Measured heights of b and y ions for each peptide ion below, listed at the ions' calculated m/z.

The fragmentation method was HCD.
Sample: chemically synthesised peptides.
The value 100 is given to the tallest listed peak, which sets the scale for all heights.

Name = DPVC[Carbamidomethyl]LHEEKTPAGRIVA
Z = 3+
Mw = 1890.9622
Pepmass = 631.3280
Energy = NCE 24
Product m/z  RelativeIntensity %  Annotation
189.12  2  y2
213.09  13  b2
312.16  13  b3
342.21  67  y7++
392.74  17  y8++
456.78  4  y9++
472.19  6  b4
515.33  6  y5
521.31  9  y10++
554.76  20  b9++
585.27  6  b5
585.83  8  y11++
605.28  76  b10++
654.36  21  y12++
683.42  100  y7
689.33  3  b12++
710.90  11  y13++
722.33  6  b6
784.47  15  y8
790.91  60  y14++
840.45  19  y15++
851.37  7  b7
852.43  6  b15++
901.96  3  b16++
980.41  5  b8
1108.51  13  b9
1209.56  6  b10

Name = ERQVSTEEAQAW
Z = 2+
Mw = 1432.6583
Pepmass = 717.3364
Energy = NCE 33
Product m/z  RelativeIntensity %  Annotation
205.10  100  y1
276.13  70  y2
286.15  7  b2
404.19  4  y3
414.21  8  b3
415.70  9  b7++
475.23  2  y4
480.23  29  b8++
513.28  30  b4
515.74  11  b9++
579.77  2  b10++
600.31  19  b5
615.29  16  b11++
701.36  18  b6
830.40  48  b7
959.44  69  b8
1030.48  52  b9
1158.54  54  b10
1229.58  26  b11

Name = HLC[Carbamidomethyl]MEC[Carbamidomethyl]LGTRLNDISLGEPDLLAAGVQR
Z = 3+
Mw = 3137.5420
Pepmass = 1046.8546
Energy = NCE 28
Product m/z  RelativeIntensity %  Annotation
175.12  70  y1
251.15  100  b2
411.18  12  b3
459.27  16  y4
800.86  19  b13++
827.51  46  y8
857.40  21  b14++
900.91  22  b15++
957.46  15  b16++
1039.59  59  y10
1050.49  23  b18++
1225.65  39  y12
1234.65  28  y23++
1299.17  19  y24++
1364.69  31  y25++
1425.77  18  y14
1444.71  68  y26++
1482.72  15  b27++
1501.25  22  y27++
1538.85  20  y15

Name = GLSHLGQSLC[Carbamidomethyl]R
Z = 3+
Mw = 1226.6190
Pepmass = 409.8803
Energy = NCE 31
Product m/z  RelativeIntensity %  Annotation
171.11  20  b2
175.12  22  y1
198.11  1  b4++
224.62  4  y3++
258.14  1  b3
268.14  3  y4++
332.17  1  y5++
335.15  83  y2
347.19  1  b7++
395.20  15  b4
448.23  46  y3
485.75  15  y8++
508.29  11  b5
529.26  36  y9++
535.27  100  y4
565.31  13  b6
663.32  8  y5
693.37  10  b7
720.35  62  y6
780.40  5  b8
833.43  64  y7

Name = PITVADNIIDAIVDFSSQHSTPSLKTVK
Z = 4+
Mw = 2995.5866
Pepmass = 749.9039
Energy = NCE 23
Product m/z  RelativeIntensity %  Annotation
147.11  3  y1
211.14  9  b2
312.19  2  b3
386.75  3  y7++
411.26  5  b4
475.32  2  y4
482.30  4  b5
587.64  8  y16+++
597.32  15  b6
625.34  7  y17+++
649.02  4  y18+++
656.86  6  y12++
687.36  6  y19+++
700.38  11  y13++
711.37  27  b7
725.05  13  y20+++
772.49  6  y7
773.91  16  y14++
824.45  47  b8
831.43  57  y15++
880.96  100  y16++
929.49  14  y26+++
937.50  33  y17++
973.02  16  y18++
1030.54  59  y19++
1052.56  11  b10
1087.08  20  y20++
1123.60  15  b11
1236.68  4  b12

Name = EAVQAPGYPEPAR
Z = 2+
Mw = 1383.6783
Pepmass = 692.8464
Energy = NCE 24
Product m/z  RelativeIntensity %  Annotation
175.12  1  y1
201.09  11  b2
300.16  8  b3
343.21  7  y3
366.69  1  y6++
395.20  1  y7++
428.21  11  b4
443.72  10  y8++
479.24  5  y9++
499.25  34  b5
543.27  6  y10++
569.30  26  y5
592.81  5  y11++
596.30  1  b6
628.33  1  y12++
653.33  1  b7
732.37  2  y6
789.39  4  y7
816.39  5  b8
886.44  100  y8
913.44  1  b9
957.48  23  y9
1042.48  1  b10
1085.54  9  y10
1184.61  1  y11
1210.57  1  b12

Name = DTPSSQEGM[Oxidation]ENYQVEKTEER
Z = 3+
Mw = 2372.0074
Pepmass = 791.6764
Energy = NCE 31
Product m/z  RelativeIntensity %  Annotation
175.12  22  y1
217.08  44  b2
217.11  2  y3++
304.16  50  y2
314.13  1  b3
331.68  10  y5++
396.20  4  y6++
401.17  8  b4
433.20  12  y3
445.73  7  y7++
509.76  9  y8++
534.25  42  y4
591.29  12  y9++
616.26  1  b6
648.31  15  y10++
662.35  34  y5
712.84  19  y11++
745.30  5  b7
786.35  28  y12++
791.39  78  y6
814.86  100  y13++
879.39  78  y14++
890.46  47  y7
943.42  29  y15++
986.93  82  y16++
1018.52  25  y8
1030.45  76  y17++
1035.43  11  b18++
1078.97  92  y18++
1181.58  10  y9
1295.62  7  y10
1424.67  4  y11

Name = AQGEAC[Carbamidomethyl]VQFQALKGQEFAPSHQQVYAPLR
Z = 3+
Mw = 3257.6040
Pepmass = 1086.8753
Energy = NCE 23
Product m/z  RelativeIntensity %  Annotation
175.12  17  y1
200.10  42  b2
257.12  11  b3
385.26  16  y3
386.17  20  b4
456.29  14  y4
457.20  16  b5
556.30  12  y9++
617.23  15  b6
619.36  20  y5
648.35  100  y11++
683.86  34  y12++
716.30  12  b7
718.42  10  y6
757.40  11  y13++
821.92  6  y14++
844.36  16  b8
846.48  21  y7
885.95  9  y15++
914.46  35  y16++
974.54  20  y8
978.51  28  y17++
982.47  13  b18++
991.43  9  b9
1035.05  16  y18++
1070.57  17  y19++
1111.60  11  y9
1119.49  9  b10
1134.60  8  y20++
1190.53  7  b11
1198.63  12  y10
1208.13  36  y21++
1272.16  36  y22++
1295.69  60  y11
1321.70  27  y23++
1366.72  8  y12
1401.71  19  y24++
1437.23  14  y25++
1530.26  14  y27++
1827.91  7  y16

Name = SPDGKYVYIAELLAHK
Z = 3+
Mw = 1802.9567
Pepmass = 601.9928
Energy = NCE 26
Product m/z  RelativeIntensity %  Annotation
147.11  17  y1
185.09  14  b2
284.17  15  y2
291.19  5  y5++
300.12  10  b3
355.21  21  y3
355.71  9  y6++
357.14  1  b4
374.19  5  b7++
391.23  40  y7++
447.77  21  y8++
455.72  42  b8++
468.29  33  y4
485.24  6  b5
512.26  29  b9++
529.31  13  y9++
547.78  19  b10++
578.84  2  y10++
581.38  41  y5
612.30  36  b11++
648.30  6  b6
660.37  5  y11++
668.84  14  b12++
710.42  59  y6
724.42  2  y12++
725.38  4  b13++
747.37  26  b7
752.93  16  y13++
781.46  100  y7
810.44  26  y14++
829.43  10  b15++
858.97  5  y15++
894.54  19  y8
910.43  58  b8
1023.51  15  b9
1057.60  5  y9
1094.55  5  b10
1223.59  5  b11
1520.80  2  b14

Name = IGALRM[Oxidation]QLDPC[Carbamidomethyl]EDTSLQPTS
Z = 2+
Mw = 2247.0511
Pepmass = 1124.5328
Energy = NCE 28
Product m/z  RelativeIntensity %  Annotation
171.11  13  b2
207.10  24  y2
242.15  7  b3
304.15  100  y3
432.21  13  y4
511.34  6  b5
632.33  2  y6
636.32  4  b11++
658.37  3  b6
700.84  7  b12++
758.35  8  b13++
786.43  6  b7
808.87  6  b14++
852.39  6  b15++
899.51  19  b8
908.93  4  b16++
972.96  7  b17++
1014.54  83  b9
1111.59  3  b10
1234.53  5  y11
1271.62  4  b11
1400.67  6  b12
1515.69  5  b13
1616.74  2  b14
1703.77  2  b15
1816.86  3  b16
1944.92  10  b17